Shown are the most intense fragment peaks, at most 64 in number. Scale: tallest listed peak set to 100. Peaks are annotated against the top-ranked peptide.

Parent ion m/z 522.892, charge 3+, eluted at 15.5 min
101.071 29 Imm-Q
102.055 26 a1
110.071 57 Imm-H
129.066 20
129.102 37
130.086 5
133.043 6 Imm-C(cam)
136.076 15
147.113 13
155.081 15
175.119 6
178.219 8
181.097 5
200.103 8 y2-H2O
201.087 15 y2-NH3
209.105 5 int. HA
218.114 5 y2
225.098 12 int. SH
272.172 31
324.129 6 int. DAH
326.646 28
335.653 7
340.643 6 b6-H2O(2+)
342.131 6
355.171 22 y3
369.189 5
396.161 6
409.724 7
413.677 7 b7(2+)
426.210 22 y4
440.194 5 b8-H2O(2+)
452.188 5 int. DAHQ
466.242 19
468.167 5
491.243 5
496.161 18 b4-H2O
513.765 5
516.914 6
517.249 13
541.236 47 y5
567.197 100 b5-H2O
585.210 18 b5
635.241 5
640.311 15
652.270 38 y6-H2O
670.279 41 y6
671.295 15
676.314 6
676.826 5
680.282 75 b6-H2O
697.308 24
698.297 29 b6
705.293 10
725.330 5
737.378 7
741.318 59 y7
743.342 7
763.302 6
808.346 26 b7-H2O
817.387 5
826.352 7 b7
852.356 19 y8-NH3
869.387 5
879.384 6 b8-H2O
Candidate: EC[Carbamidomethyl]SHALQAEDAHQA
Est. probability: 99%
PTMs: carbamidomethylation on C2
Chemical formula: C62H95N21O25S
Backbone bonds with an ion: 8 of 13
Termini: one end was not made by the enzyme

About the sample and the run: The peptide ions were fragmented by HCD; the mass spectrometer was Orbitrap Fusion ETD. Sample: chemically synthesised peptides.